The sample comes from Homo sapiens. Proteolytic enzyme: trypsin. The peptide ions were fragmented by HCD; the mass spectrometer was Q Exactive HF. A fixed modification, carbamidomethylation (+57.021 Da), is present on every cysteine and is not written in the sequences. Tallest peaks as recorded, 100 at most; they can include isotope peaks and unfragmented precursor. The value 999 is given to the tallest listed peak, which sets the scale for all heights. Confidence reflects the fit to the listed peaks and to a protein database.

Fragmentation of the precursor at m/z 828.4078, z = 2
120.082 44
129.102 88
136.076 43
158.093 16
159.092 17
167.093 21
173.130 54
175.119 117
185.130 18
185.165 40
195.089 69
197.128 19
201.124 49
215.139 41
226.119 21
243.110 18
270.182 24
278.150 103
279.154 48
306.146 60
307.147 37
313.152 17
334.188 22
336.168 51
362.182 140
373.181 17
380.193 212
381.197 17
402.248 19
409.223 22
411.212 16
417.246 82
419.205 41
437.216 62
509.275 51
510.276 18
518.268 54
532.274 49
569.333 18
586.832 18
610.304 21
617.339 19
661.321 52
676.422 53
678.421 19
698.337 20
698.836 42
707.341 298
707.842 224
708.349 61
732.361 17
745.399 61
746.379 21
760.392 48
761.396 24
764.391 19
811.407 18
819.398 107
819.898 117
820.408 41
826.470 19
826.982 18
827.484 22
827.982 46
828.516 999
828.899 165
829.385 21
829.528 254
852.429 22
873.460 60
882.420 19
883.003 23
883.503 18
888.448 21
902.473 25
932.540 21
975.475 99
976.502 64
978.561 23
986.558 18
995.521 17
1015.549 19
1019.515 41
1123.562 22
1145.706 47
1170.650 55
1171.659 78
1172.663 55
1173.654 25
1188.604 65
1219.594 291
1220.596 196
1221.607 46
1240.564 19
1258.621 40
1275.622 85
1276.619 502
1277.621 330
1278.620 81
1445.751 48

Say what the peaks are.
* 120.082 = imm F
* 158.093 = y1-NH3
* 167.093 = internal-HG-CO
* 175.119 = y1
* 195.089 = internal-HG
* 215.139 = a2
* 362.182 = b3-H2O
* 380.193 = b3
* 381.197 = b3+i
* 409.223 = a4
* 417.246 = y3
* 419.205 = b4-H2O
* 437.216 = b4
* 532.274 = y4
* 610.304 = y10²⁺
* 661.321 = y5
* 698.337 = y12-H2O²⁺
* 698.836 = y12-NH3²⁺
* 707.341 = y12²⁺
* 707.842 = y12²⁺+i
* 708.349 = y12²⁺+2i
* 760.392 = y6
* 761.396 = y6+i
* 819.398 = p-H2O²⁺
* 819.898 = p-NH3²⁺
* 888.448 = y7
* 975.475 = y8
* 1219.594 = y10
* 1220.596 = y10+i
* 1221.607 = y10+2i
* 1258.621 = y11-H2O
* 1276.619 = y11
* 1277.621 = y11+i
* 1278.620 = y11+2i

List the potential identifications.
1. ELHGPFSQVEDLER (very strong, 99%)

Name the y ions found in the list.
y1, y3, y4, y5, y6, y7, y8, y10, y11 and y12.